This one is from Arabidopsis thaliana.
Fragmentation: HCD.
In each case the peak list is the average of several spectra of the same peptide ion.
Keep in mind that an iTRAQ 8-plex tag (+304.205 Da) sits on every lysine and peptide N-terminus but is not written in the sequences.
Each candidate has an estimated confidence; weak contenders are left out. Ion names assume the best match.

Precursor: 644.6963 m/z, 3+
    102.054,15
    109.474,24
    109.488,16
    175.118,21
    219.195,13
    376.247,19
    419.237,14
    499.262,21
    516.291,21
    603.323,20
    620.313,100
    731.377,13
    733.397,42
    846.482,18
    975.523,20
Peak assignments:
- 175.12: y1 +R
- 419.24: y3 +PF
- 516.29: y4 +P
- 603.32: y5 +S
- 731.38: y6 +Q
- 376.25: b1 +A
- 620.31: b3 +ED
- 733.40: b4 +I
- 846.48: b5 +L
- 975.52: b6 +E
- 499.26: y4-17
- 102.05: imm(E)
Top hit: AEDILELLQSPPFR (0.99)
Modified residues: only the fixed ones
Matched intensity: 86%
Bond coverage: 10 of 13
From protein: 26S proteasome regulatory subunit RPN13 (RPN13, O48726)